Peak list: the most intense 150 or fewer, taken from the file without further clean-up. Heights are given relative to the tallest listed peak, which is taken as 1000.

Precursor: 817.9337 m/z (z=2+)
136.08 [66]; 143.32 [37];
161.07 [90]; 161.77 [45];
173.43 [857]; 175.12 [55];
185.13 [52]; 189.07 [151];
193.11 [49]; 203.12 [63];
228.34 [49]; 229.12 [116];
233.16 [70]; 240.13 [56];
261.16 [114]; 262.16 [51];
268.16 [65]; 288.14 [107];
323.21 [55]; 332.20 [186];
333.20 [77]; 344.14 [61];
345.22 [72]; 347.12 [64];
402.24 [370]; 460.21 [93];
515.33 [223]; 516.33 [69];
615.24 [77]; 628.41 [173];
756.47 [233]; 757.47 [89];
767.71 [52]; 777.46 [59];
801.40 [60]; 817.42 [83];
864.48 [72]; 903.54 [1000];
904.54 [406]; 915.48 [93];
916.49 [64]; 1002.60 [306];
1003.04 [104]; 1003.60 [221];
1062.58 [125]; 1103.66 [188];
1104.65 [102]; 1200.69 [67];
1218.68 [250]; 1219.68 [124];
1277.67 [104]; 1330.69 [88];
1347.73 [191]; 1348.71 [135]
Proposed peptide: GMVEDTVFQLLGGLR [near certain, 99%]
Modified residues: none; Elemental formula: C72H119N19O22S; Error: +1.9 ppm; Bonds covered: 12 of 14; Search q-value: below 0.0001
Fragment annotation: 175.12 y1; 345.22 y3; 402.24 y4; 515.33 y5; 628.41 y6; 756.47 y7; 903.54 y8; 1002.60 y9; 1103.66 y10; 1218.68 y11; 1347.73 y12; 189.07 b2; 288.14 b3; 1330.69 y12-NH3; 615.24 b6-H2O; 161.07 a2; 229.12 int(VE); 344.14 int(VED); 516.33 y5+i; 904.54 y8+i; 1219.68 y11+i

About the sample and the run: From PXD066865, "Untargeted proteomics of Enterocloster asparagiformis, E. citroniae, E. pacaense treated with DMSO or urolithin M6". Conditions of this sample: material: cell lysate; treatment: vehicle (DMSO); time: 4 h. The proteins were cleaved with trypsin. Instrument = Orbitrap Fusion.